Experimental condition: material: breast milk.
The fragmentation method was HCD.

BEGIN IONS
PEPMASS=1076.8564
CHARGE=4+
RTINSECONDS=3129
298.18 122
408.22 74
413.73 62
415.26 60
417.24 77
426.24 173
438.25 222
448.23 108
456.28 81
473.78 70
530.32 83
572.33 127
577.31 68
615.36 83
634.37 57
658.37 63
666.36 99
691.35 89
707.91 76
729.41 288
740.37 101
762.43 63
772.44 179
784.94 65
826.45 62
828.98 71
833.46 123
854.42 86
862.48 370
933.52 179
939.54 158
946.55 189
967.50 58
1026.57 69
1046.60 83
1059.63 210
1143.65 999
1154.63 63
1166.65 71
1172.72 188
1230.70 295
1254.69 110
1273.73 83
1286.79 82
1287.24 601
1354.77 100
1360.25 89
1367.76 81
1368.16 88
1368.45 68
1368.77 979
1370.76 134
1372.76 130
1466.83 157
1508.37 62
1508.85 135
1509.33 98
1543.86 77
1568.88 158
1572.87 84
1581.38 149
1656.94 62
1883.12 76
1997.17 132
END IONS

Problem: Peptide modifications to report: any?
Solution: Yep: cyclisation to pyroglutamate on the N-terminus.

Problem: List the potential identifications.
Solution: [Gln->pyro-Glu]-QRAVPVQALLLNQELLLNPTHQIYPVTQPLAPVHNPISV (0.99)

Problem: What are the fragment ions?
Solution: {"415.26": "y4", "666.36": "y6", "862.48": "y8", "933.52": "y9", "1046.60": "y10", "1143.65": "y11", "572.33": "y11++", "1372.76": "y13", "1568.88": "y15", "784.94": "y15++", "1154.63": "y21++", "438.25": "b4", "634.37": "b6", "762.43": "b7", "833.46": "b8", "417.24": "b8++", "946.55": "b9", "473.78": "b9++", "1059.63": "b10", "530.32": "b10++", "1172.72": "b11", "707.91": "b13++", "1543.86": "b14", "772.44": "b14++", "1656.94": "b15", "828.98": "b15++", "1883.12": "b17", "1997.17": "b18", "1166.65": "b21++", "1230.70": "b22++", "1287.24": "b23++", "1368.77": "b24++", "1466.83": "b26++", "1581.38": "b28++", "1254.69": "y12-NH3", "1360.25": "b24-NH3++", "1572.87": "b28-NH3++", "298.18": "int(PVT)", "426.24": "int(LNPT)", "448.23": "int(PVHN)", "577.31": "int(PTHQI)", "615.36": "int(PLAPVH)", "658.37": "int(PVHNPI)", "740.37": "int(PTHQIY)"}

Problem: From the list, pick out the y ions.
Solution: y4, y6, y8, y9, y10, y11, y13, y15 and y21.

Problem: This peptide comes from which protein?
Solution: Beta-casein (CSN2, P05814), residues 188 to 226.

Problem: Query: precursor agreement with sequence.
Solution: The deviation from the calculated m/z of 1076.8534 is +2.8 ppm.

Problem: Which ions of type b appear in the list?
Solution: b4, b6, b7, b8, b9, b10, b11, b13, b14, b15, b17, b18, b21, b22, b23, b24, b26 and b28.